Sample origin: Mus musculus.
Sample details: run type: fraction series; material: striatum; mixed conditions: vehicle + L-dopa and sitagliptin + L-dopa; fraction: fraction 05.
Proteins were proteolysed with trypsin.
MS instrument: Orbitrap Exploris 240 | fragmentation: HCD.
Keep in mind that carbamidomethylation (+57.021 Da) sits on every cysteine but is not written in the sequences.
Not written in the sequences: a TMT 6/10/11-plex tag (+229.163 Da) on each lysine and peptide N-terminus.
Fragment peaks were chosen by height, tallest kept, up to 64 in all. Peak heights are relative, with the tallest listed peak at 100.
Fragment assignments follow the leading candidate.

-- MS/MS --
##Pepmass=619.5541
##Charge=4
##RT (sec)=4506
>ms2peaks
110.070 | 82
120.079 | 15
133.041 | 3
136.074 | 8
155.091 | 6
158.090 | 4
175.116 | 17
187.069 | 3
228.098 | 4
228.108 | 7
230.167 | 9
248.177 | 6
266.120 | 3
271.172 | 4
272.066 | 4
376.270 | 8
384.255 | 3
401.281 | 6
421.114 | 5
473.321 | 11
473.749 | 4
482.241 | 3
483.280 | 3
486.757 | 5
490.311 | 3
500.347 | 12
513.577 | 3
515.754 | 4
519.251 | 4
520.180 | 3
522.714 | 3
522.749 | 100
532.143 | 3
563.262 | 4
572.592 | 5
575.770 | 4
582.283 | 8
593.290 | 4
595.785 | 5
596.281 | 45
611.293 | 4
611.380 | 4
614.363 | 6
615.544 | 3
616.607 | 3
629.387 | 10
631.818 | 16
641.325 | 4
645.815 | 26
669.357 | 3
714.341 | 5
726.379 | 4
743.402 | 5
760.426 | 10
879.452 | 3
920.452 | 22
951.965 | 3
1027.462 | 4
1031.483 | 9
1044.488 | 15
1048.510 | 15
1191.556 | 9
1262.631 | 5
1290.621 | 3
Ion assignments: y1 +R at 175.116 | y3 +LL at 401.281 | y4 +V at 500.347 | y5 +E at 629.387 | y6 +M at 760.426 | y7 +C at 920.452 | y8 +Q at 1048.510 | y9 2+ +H at 593.290 | b5 at 743.402 | b8 +EGD at 1044.488 | b8 2+ at 522.749 | b9 +F at 1191.556 | b9 2+ at 596.281 | b10 +V at 1290.621 | b10 2+ at 645.815 | b11 2+ +H at 714.341 | b12 3+ +Q at 519.251 | b13 3+ +C at 572.592 | y1-NH3 at 158.090 | y2-NH3 at 271.172 | y3-NH3 at 384.255 | y5-H2O at 611.380 | y8-NH3 at 1031.483 | y8-H2O 2+ at 515.754 | b3-NH3 at 483.280 | b4-NH3 at 669.357 | b5-NH3 at 726.379 | b8-NH3 at 1027.462 | a10 at 1262.631 | internal-GE at 187.069 | internal-HQ at 266.120 | internal-CME at 421.114 | internal-CMEV at 520.180 | imm. H at 110.070 | imm. F at 120.079 | imm. C(cam) at 133.041 | whole tag at 230.167
Likeliest peptide: GRGWGEGDFVHQCMEVLLR
Conf.: confident, 99%
PTMs: only the fixed ones; Chemical formula: C105[13C]4H168N31[15N]O30S2; Share of listed intensity explained: 77%; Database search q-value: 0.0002; Species: Mus musculus; Observed mass: 2474.187 Da